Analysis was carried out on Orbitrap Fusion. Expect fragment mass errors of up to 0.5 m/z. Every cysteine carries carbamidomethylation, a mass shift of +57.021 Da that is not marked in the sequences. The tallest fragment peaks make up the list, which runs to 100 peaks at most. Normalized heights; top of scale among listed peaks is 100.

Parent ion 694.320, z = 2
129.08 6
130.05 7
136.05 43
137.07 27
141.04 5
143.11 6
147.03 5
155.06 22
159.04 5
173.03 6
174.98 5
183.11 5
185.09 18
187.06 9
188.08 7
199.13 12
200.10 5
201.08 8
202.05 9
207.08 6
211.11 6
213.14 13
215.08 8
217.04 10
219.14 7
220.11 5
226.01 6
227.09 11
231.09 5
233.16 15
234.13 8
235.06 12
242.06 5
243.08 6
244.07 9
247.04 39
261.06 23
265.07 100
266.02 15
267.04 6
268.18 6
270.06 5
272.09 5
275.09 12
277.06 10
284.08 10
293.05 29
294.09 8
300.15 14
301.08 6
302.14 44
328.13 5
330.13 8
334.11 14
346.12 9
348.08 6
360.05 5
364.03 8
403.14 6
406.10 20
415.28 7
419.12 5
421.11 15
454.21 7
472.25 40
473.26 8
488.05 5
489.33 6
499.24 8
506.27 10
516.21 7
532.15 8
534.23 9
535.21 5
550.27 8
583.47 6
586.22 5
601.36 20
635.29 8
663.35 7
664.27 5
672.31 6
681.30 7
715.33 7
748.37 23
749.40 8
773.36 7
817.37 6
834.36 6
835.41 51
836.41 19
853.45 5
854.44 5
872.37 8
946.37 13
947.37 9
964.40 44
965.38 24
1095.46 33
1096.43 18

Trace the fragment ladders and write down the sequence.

Charge 2+ and m/z 694.320 put the neutral mass of the precursor at 1386.625 Da.

Reading from the C-terminal end, the y series starts at water plus a proton (19.018):
y(n) 155.06: +136.04 = an open gap
y(n) 302.14: +147.08 = F
y(n) 415.28: +113.14 = L/I
y(n) 472.25: +56.97 = G
y(n) 601.36: +129.11 = E
y(n) 748.37: +147.01 = F
y(n) 835.41: +87.04 = S
y(n) 964.40: +128.99 = E
y(n) 1095.46: +131.06 = M
Taking the last y ion from MH+ leaves 292.17 = tentatively E + Y, order unknown

Result: [292.17]MESFEGLF[136.04], incomplete where a mass is shown. Any L could be I.

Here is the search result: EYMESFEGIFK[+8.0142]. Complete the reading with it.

EY weighs 292.106, for the gap of 292.17.
K[+8.0142] weighs 136.109, for the gap of 136.04.
Total: 1386.626 Da calculated, 1386.625 Da from the precursor.

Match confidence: 0.99
What each peak is:
immonium Y 136.05
y1 155.06
a2 265.07
b2-18 275.09
y2-18 284.08
b2 293.05
y2 302.14
b3-18 406.10
y3 415.28
y4-18 454.21
y4 472.25
y4 13C 473.26
y5 601.36
y6 748.37
y6 13C 749.40
y7-18 817.37
y7 835.41
y7 13C 836.41
y8 964.40
y8 13C 965.38
y9 1095.46
y9 13C 1096.43